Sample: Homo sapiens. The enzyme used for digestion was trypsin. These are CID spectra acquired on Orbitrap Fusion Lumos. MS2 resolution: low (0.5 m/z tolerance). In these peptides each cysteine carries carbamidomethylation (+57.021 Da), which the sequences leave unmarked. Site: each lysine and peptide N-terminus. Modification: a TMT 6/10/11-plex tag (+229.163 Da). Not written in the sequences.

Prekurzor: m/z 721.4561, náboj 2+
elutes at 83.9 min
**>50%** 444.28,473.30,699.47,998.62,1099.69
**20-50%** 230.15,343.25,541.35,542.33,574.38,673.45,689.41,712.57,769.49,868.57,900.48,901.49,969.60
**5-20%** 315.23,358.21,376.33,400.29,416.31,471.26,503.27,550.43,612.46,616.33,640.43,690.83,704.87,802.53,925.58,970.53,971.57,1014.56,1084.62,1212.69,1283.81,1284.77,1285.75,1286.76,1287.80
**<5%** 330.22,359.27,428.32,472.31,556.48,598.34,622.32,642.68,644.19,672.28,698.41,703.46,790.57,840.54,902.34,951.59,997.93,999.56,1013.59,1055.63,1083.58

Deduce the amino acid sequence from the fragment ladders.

With a charge of 2+, the precursor at m/z 721.4561 amounts to 1440.898 Da as a neutral molecule.

y series | from C-terminus | start H2O + H+ (19.018):
y1 376.33: +357.31 = K(+229.16)
y2 473.30: +96.97 = P
y3 574.38: +101.08 = T
y4 673.45: +99.07 = V
y5 802.53: +129.08 = E
y6 901.49: +98.96 = V
y7 998.62: +97.13 = P
y8 1099.69: +101.07 = T
Final y -> MH+: 342.21 = L/I with the terminal +229.16

From the N-terminus, the b series, with one proton (1.007) as its origin:
b1 343.25: +342.24 = L/I with the terminal +229.16
b2 444.28: +101.03 = T
b3 541.35: +97.07 = P
b4 640.43: +99.08 = V
b5 769.49: +129.06 = E
b6 868.57: +99.08 = V
b7 969.60: +101.03 = T
What remains between the final b ion and the whole peptide (MH+, less water)? 454.29 = a gap that fits K(+229.16) + P (order open)

We match the spectrum to ITPVEVTPK, calculated mass 1440.896 Da. The ladders do not distinguish L from I.

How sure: 0.99
Matched peaks: 376.33 -> y1; 473.30 -> y2; 574.38 -> y3; 673.45 -> y4; 802.53 -> y5; 901.49 -> y6; 998.62 -> y7; 1099.69 -> y8; 550.43 -> y8++; 343.25 -> b1; 444.28 -> b2; 541.35 -> b3; 640.43 -> b4; 769.49 -> b5; 868.57 -> b6; 969.60 -> b7; 358.21 -> y1-H2O; 951.59 -> b7-H2O; 315.23 -> a1; 416.31 -> a2; 612.46 -> a4; 840.54 -> a6; 712.57 -> parent-H2O++; 902.34 -> y6 M+1; 970.53 -> b7 M+1; 999.56 -> y7 M+1